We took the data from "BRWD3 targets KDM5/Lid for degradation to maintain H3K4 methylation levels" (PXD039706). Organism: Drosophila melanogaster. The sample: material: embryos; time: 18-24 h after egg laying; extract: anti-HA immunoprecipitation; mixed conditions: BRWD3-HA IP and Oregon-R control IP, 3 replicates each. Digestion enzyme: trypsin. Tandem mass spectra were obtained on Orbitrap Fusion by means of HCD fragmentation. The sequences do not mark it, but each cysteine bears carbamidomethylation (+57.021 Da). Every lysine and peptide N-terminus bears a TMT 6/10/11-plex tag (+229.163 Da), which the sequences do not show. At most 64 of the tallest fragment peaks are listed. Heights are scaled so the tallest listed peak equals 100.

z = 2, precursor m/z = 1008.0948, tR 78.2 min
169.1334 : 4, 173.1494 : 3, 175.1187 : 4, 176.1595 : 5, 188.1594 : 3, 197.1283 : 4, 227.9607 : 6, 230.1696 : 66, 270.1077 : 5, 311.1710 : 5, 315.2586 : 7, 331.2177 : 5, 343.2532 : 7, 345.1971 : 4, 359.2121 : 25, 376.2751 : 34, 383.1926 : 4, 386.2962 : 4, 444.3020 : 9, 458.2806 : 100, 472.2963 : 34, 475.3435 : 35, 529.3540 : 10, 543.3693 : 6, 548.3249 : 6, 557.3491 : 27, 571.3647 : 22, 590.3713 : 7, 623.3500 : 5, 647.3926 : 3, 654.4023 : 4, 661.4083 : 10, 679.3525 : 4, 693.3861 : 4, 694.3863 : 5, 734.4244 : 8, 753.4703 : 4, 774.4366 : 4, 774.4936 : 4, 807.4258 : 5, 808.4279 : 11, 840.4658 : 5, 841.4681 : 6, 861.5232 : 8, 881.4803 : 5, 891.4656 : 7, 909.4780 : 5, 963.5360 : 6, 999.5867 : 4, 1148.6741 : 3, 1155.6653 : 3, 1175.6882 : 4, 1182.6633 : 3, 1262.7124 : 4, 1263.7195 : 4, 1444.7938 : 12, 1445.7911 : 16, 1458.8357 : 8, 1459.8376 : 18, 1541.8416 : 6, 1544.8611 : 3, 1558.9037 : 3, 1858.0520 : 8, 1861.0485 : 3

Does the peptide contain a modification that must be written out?
No modifications to list.

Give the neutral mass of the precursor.
Evaluating 2 × (m/z − 1.00728) gives 2014.175 Da.

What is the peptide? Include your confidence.
1) LDVPVNSSLSLADVK [0.99]

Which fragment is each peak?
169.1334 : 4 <int VP-CO>, 173.1494 : 3 <unassigned>, 175.1187 : 4 <unassigned>, 176.1595 : 5 <unassigned>, 188.1594 : 3 <unassigned>, 197.1283 : 4 <int VP>, 227.9607 : 6 <unassigned>, 230.1696 : 66 <tag ion>, 270.1077 : 5 <unassigned>, 311.1710 : 5 <int PVN>, 315.2586 : 7 <a_1>, 331.2177 : 5 <unassigned>, 343.2532 : 7 <b_1>, 345.1971 : 4 <unassigned>, 359.2121 : 25 <unassigned>, 376.2751 : 34 <y_1>, 383.1926 : 4 <unassigned>, 386.2962 : 4 <unassigned>, 444.3020 : 9 <unassigned>, 458.2806 : 100 <b_2>, 472.2963 : 34 <unassigned>, 475.3435 : 35 <y_2>, 529.3540 : 10 <a_3>, 543.3693 : 6 <unassigned>, 548.3249 : 6 <unassigned>, 557.3491 : 27 <b_3>, 571.3647 : 22 <unassigned>, 590.3713 : 7 <y_3>, 623.3500 : 5 <y_10-NH3²⁺>, 647.3926 : 3 <unassigned>, 654.4023 : 4 <b_4>, 661.4083 : 10 <y_4>, 679.3525 : 4 <unassigned>, 693.3861 : 4 <unassigned>, 694.3863 : 5 <unassigned>, 734.4244 : 8 <unassigned>, 753.4703 : 4 <b_5>, 774.4366 : 4 <unassigned>, 774.4936 : 4 <y_5>, 807.4258 : 5 <unassigned>, 808.4279 : 11 <unassigned>, 840.4658 : 5 <unassigned>, 841.4681 : 6 <unassigned>, 861.5232 : 8 <y_6>, 881.4803 : 5 <unassigned>, 891.4656 : 7 <unassigned>, 909.4780 : 5 <unassigned>, 963.5360 : 6 <unassigned>, 999.5867 : 4 <p-NH3²⁺>, 1148.6741 : 3 <y_9>, 1155.6653 : 3 <unassigned>, 1175.6882 : 4 <unassigned>, 1182.6633 : 3 <unassigned>, 1262.7124 : 4 <y_10>, 1263.7195 : 4 <y_10 iso1>, 1444.7938 : 12 <unassigned>, 1445.7911 : 16 <unassigned>, 1458.8357 : 8 <y_12>, 1459.8376 : 18 <unassigned>, 1541.8416 : 6 <unassigned>, 1544.8611 : 3 <unassigned>, 1558.9037 : 3 <unassigned>, 1858.0520 : 8 <unassigned>, 1861.0485 : 3 <unassigned>

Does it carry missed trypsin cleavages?
No, none.

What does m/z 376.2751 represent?
m/z 376.2751 is identified as y_1, representing the last residue (K), charge 1+.